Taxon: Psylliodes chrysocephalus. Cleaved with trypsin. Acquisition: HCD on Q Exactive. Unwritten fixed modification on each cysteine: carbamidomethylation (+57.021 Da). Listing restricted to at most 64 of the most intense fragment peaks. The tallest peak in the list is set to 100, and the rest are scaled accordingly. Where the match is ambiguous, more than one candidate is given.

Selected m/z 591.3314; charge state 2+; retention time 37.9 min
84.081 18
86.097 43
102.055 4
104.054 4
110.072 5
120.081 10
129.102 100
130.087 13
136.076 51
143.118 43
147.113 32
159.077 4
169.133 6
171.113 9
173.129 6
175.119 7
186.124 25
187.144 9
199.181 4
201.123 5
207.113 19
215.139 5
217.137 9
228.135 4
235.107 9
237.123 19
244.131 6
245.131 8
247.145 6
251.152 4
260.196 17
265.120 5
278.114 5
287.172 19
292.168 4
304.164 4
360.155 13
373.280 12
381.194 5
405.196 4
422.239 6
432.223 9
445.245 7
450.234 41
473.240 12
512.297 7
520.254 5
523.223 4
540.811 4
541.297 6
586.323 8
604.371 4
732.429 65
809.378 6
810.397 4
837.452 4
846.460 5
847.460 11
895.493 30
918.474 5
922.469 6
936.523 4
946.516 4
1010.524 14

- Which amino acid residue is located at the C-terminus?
  Lysine, written K.

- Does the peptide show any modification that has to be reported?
  No modification to report.

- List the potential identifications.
  1) TGKYPFDILK | 0.99

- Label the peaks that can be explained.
  m/z 84.081: Imm-K-NH3
m/z 86.097: Imm-L/I
m/z 120.081: Imm-F
m/z 129.102: y1-H2O
m/z 130.087: y1-NH3
m/z 136.076: Imm-Y
m/z 147.113: y1
m/z 159.077: b2
m/z 186.124: internal GK
m/z 260.196: y2
m/z 287.172: b3
m/z 292.168: internal KY
m/z 360.155: internal PFD
m/z 373.280: y3
m/z 405.196: b7^2
m/z 422.239: a4
m/z 432.223: b4-H2O
m/z 450.234: b4
m/z 473.240: internal PFDI
m/z 512.297: y8^2
m/z 523.223: internal YPFD
m/z 540.811: y9^2
m/z 586.323: internal PFDIL
m/z 732.429: y6
m/z 809.378: b7
m/z 895.493: y7
m/z 922.469: b8

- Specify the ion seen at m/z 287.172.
  m/z 287.172 is b3: the first 3 residues (TGK), charge 1+.

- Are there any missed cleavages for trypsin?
  Cleavage did not occur after K3; the total is 1.

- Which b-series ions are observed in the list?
  b2, b3, b4, b7 and b8.

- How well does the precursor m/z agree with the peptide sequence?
  The calculated m/z equals 591.3319; accordingly, the error equals -0.8 ppm.